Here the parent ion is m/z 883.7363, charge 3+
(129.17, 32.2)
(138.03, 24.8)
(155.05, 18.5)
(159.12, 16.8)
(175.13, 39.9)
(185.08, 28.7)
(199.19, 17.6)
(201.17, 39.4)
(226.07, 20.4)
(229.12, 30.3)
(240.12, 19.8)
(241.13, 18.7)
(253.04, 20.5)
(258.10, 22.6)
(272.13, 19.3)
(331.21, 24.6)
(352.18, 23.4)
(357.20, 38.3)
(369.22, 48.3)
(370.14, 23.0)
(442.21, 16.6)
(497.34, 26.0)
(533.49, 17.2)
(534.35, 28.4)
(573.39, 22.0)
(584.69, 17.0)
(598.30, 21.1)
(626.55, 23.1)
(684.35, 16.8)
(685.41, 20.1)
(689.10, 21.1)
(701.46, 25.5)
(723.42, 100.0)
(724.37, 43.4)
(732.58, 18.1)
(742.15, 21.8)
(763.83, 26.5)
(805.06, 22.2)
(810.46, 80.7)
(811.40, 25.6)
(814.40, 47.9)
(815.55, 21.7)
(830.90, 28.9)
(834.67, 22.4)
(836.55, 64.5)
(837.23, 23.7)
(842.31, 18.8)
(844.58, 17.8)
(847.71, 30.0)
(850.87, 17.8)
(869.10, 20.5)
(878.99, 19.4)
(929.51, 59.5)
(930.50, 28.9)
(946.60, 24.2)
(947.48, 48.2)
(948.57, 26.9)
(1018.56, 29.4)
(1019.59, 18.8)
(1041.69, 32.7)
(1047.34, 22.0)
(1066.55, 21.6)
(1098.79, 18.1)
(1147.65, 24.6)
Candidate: VEQLSS[+79.9663]GLEHDNLEAHSPEQPPR
Confidence: about even, 40%
Could also be: VEQLS[+79.9663]SGLEHDNLEAHSPEQPPR - less likely, 35%; VEQLSSGLEHDNLEAHS[+79.9663]PEQPPR - less likely, 20%
Protein match: Pyridoxal-dependent decarboxylase domain-containing protein 1 (Pdxdc1, Q99K01); Neutral mass: 2648.187 Da
Marked peaks under the best match: 175.13 (y1), 201.17 (a2), 229.12 (b2), 272.13 (y2), 352.18 (y3-17), 357.20 (b3), 369.22 (y3), 497.34 (y4), 723.42 (y6), 805.06 (y14-18^2), 810.46 (y7), 811.40 (y7+i), 929.51 (y8-18), 947.48 (y8), 948.57 (y8+i), 1018.56 (y9), 1019.59 (y9+i), 1041.69 (y19-98^2), 1047.34 (y18^2), 1147.65 (y10)

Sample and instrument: The sample was obtained from Mus musculus. Instrument: Orbitrap Fusion Lumos. MS2 resolution: low (0.5 m/z tolerance).